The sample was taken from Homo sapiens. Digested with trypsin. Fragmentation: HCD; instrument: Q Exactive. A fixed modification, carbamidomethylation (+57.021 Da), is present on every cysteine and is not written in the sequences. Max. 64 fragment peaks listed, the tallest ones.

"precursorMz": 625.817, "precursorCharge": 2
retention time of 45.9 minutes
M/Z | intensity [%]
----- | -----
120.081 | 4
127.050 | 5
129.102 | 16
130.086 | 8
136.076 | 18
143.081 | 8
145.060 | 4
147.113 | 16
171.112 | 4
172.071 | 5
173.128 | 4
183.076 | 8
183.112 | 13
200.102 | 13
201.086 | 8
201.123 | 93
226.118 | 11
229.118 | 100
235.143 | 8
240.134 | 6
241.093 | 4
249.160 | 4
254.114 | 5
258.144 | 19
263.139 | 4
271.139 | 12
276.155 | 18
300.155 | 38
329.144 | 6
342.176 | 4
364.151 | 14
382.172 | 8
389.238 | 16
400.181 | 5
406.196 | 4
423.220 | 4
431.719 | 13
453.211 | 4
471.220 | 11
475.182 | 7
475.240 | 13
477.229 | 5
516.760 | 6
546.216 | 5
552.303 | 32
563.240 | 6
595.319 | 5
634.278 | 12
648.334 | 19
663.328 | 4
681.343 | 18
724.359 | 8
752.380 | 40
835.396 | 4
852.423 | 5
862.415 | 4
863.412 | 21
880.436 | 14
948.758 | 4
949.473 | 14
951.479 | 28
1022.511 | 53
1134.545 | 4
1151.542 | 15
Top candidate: VEAAQAEYIEK
Match confidence: 0.99
Calculated mass: 1249.6190 Da; Intensity explained: 74%; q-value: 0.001; Protein's organism: Homo sapiens; Measured neutral mass: 1249.619 Da; Peptide ends: one end was not made by the enzyme
Annotation:
147.113	y1 +K
276.155	y2 +E
389.238	y3 +I
552.303	y4 +Y
681.343	y5 +E
752.380	y6 +A
880.436	y7 +Q
951.479	y8 +A
1022.511	y9 +A
1151.542	y10 +E
229.118	b2 +VE
300.155	b3 +A
129.102	y1-H2O
130.086	y1-NH3
258.144	y2-H2O
663.328	y5-H2O
863.412	y7-NH3
431.719	y7-H2O++
201.123	a2
143.081	AA internal
183.076	EA-H2O internal
200.102	AQ internal
201.086	EA internal
271.139	AAQ internal
329.144	QAE internal
342.176	AAQA internal
364.151	AEY internal
400.181	EAAQ internal
406.196	EYI internal
136.076	imm. Y